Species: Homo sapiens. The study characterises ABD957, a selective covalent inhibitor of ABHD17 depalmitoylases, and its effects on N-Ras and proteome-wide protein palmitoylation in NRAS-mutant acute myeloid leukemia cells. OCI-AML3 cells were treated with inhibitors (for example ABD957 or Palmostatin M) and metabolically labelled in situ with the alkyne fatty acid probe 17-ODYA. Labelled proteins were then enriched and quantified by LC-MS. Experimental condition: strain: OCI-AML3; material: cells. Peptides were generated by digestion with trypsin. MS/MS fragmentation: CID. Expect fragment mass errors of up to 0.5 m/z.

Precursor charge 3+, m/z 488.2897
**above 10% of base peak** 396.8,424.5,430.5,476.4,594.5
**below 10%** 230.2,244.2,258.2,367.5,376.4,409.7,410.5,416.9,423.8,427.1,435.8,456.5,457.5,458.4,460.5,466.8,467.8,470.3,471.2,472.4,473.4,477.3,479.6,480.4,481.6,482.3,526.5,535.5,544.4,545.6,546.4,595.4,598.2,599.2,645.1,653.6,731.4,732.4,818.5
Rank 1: SSTPEEVK[TMT6plex]K[TMT6plex] - good, 90%
Modifications: a TMT 6/10/11-plex tag on K8 and a TMT 6/10/11-plex tag on K9; Elemental formula: C58[13C]8H113N13[15N]2O21; Calculated monoisotopic mass: 1461.8445 Da; Mass error: +1.9 ppm; Intensity explained: 61%; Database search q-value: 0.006; Protein: Cofilin-1 (CFL1, P23528); Position in protein: 23-31; Species: Homo sapiens; Observed mass: 1461.847 Da; Stretches of unproven order: P4-E5
Fragment annotation: 376.4 = y1, 367.5 = y2++, 416.9 = y3++, 481.6 = y4++, 594.5 = y6++, 396.8 = y6+++, 645.1 = y7++, 430.5 = y7+++, 424.5 = y7-H2O+++, 258.2 = b3-H2O